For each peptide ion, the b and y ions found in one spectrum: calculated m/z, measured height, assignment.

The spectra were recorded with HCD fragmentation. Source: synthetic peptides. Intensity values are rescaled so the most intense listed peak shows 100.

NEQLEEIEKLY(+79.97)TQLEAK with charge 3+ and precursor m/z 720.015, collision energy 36
147.113	87	y1
218.150	100	y2
244.093	59	b2
347.193	20	y3
372.151	52	b3
460.277	39	y4
587.299	48	y9++
689.383	17	y6
708.363	38	y11++
837.405	18	y13++
893.947	41	y14++
932.412	60	y7
1045.497	39	y8
1173.592	38	y9
1302.634	13	y10

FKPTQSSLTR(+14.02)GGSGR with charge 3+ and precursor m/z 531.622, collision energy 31
276.171	5	b2
496.268	3	y10++
560.297	5	y11++
610.821	7	y12++
659.347	100	y13++

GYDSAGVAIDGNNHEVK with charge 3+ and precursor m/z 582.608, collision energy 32
147.113	26	y1
221.092	63	b2
246.181	14	y2
336.119	32	b3
399.199	9	y7++
456.712	15	y8++
512.283	16	y4
513.254	16	y9++
548.773	40	y10++
598.307	8	y11++
626.326	9	y5
626.818	29	y12++
662.336	16	y13++
705.852	11	y14++
763.366	20	y15++
797.390	51	y7
912.417	100	y8
1025.501	62	y9
1096.538	86	y10
1252.628	7	y12

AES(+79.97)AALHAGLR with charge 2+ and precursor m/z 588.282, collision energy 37
175.119	22	y1
201.087	13	b2
277.164	27	y5++
288.203	3	y2
333.706	12	y6++
345.224	27	y3
368.085	4	b3
369.224	9	y7++
404.743	6	y8++
416.262	70	y4
510.160	2	b5
553.320	100	y5
666.405	64	y6
737.442	54	y7
808.479	32	y8

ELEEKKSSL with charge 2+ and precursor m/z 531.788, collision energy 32
132.102	21	y1
219.134	29	y2
243.134	40	b2
306.166	4	y3
346.203	7	y6++
372.177	7	b3
410.724	28	y7++
434.261	47	y4
466.240	54	b8++
467.266	60	y8++
501.219	3	b4
562.356	50	y5
691.398	46	y6
757.409	5	b6
820.441	100	y7
844.441	7	b7
931.473	12	b8
933.525	5	y8

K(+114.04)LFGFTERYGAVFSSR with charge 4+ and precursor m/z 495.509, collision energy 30
175.095	1	y3++
175.119	8	y1
248.629	16	y4++
262.151	9	y2
298.164	2	y5++
349.183	64	y3
356.229	15	b2
496.251	100	y4
503.298	10	b3
521.775	5	y9++
547.293	2	b8++
560.319	11	b4
586.296	11	y10++
595.320	6	y5
636.820	41	y11++
657.336	18	b10++
692.854	44	b11++
707.388	5	b5
710.354	11	y12++
723.378	2	y7
738.865	36	y13++
742.388	11	b12++
812.399	7	y14++

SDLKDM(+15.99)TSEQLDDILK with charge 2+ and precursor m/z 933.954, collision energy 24
147.113	9	y1
260.197	15	y2
316.150	4	b3
373.281	11	y3
444.245	4	b4
488.308	15	y4
559.272	11	b5
603.335	7	y5
706.308	6	b6
716.419	5	y6
747.817	11	b13++
776.382	20	y13++
804.359	5	b14++
807.355	6	b7
832.924	100	y14++
844.477	7	y7
860.901	4	b15++
890.438	3	y15++
973.520	4	y8
1023.430	4	b9
1060.552	9	y9
1151.489	2	b10
1161.600	8	y10
1264.573	2	b11
1308.635	5	y11
1379.599	6	b12
1423.662	16	y12
1494.626	5	b13
1607.710	4	b14
1720.795	2	b15

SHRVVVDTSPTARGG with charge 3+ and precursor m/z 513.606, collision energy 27
225.098	3	b2
240.638	2	b4++
279.653	59	y6++
290.172	14	b5++
323.169	9	y7++
339.706	13	b6++
360.199	5	y4
381.199	2	b3
397.219	30	b7++
447.743	31	b8++
461.247	15	y5
480.268	3	b4
491.259	18	b9++
558.299	100	y6
579.336	11	b5
645.331	16	y7
657.860	4	y13++
678.405	7	b6
746.379	9	y8
793.432	12	b7
861.406	8	y9
894.479	7	b8
960.474	2	y10
981.511	9	b9

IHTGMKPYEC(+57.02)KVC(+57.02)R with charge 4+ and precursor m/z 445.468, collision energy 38
175.119	57	y1
251.150	73	b2
281.660	5	y4++
335.150	75	y2
352.198	9	b3
361.675	35	y5++
371.172	18	y8+++
409.219	11	b4
426.197	14	y6++
434.218	100	y3
476.558	3	y11+++
482.241	3	b12+++
507.728	47	y7++
510.240	5	y12+++
540.260	6	b5
556.255	71	y8++
562.313	48	y4
609.276	3	b10++
620.302	11	y9++
722.344	82	y5
833.387	9	y13++
851.386	73	y6
1014.450	59	y7
1111.502	55	y8